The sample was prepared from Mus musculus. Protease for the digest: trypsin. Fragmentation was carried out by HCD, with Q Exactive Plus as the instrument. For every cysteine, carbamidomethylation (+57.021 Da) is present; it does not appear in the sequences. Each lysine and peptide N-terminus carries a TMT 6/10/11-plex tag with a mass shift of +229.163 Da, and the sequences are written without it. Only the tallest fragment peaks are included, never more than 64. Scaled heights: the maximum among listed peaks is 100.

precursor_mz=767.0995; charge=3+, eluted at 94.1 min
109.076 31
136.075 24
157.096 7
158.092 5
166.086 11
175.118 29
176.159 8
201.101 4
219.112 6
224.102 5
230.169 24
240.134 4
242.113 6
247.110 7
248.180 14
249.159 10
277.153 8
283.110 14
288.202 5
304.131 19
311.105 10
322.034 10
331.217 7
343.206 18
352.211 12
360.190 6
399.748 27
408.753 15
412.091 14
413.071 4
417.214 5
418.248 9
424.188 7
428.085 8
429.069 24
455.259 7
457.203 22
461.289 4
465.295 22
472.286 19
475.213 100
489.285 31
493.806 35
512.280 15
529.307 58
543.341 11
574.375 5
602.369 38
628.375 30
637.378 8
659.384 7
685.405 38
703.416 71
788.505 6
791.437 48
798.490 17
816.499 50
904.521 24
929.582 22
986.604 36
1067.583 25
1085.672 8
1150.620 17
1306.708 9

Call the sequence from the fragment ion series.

With m/z 767.0995 and charge 3+, the precursor has a neutral mass of 2298.277 Da.

y series (read from the C-terminus; start 19.018, water plus a proton):
y1 175.118: +156.100 = R
y2 288.202: +113.084 = L/I
y4 472.286: +184.084 = possibly P + S
y5 529.307: +57.021 = G
y6 628.375: +99.068 = V
y7 791.437: +163.062 = Y
y8 904.521: +113.084 = L/I
y9 1067.583: +163.062 = Y
How far from the last y ion to MH+? 1231.70 = a gap, left open

For the b series, read from the N-terminus and start from a proton (1.007):
b1 331.217: +330.210 = T with the terminal +229.16
b2 418.248: +87.031 = S
b3 489.285: +71.037 = A
b4 602.369: +113.084 = L/I
b5 703.416: +101.047 = T
b6 816.499: +113.083 = L/I
b7 929.582: +113.083 = L/I
b8 986.604: +57.022 = G
b9 1085.672: +99.068 = V

b 1085.672 plus y 1067.583 differs from the neutral mass plus two protons by 147.04 = M(+15.99)

The steps fix TSALTLLGVM[Oxidation]YLYVG<gap 184.084>LR, where a mass stands for residues that they leave open. Read L as L or I.

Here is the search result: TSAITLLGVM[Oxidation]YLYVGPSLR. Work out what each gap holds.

184.084 = PS (calculated 184.085)
Peptide mass: 2298.286 Da (calculated).

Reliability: very strong
Annotated peaks: y1 +R 175.118 | y2 +L 288.202 | y4 +PS 472.286 | y5 +G 529.307 | y6 +V 628.375 | y7 +Y 791.437 | y8 +L 904.521 | y9 +Y 1067.583 | b1 +T 331.217 | b2 +S 418.248 | b3 +A 489.285 | b4 +I 602.369 | b5 +T 703.416 | b6 +L 816.499 | b7 +L 929.582 | b8 +G 986.604 | b9 +V 1085.672 | y1-NH3 158.092 | y4-NH3 455.259 | y5-NH3 512.280 | y10-CH4SO 1150.620 | y12-CH4SO 1306.708 | b5-H2O 685.405 | b6-H2O 798.490 | a3 461.289 | a4 574.375 | a6 788.505 | int(GV) 157.096 | int(GPS-H2O) 224.102 | int(GPS) 242.113 | int(VM[Oxidation]) 247.110 | int(YL-CO) 249.159 | int(YL) 277.153 | int(M[Oxidation]Y-CO) 283.110 | int(GVM[Oxidation]) 304.131 | int(M[Oxidation]Y) 311.105 | int(LGVM[Oxidation]) 417.214 | int(M[Oxidation]YL) 424.188 | immonium Y 136.075 | intact tag 230.169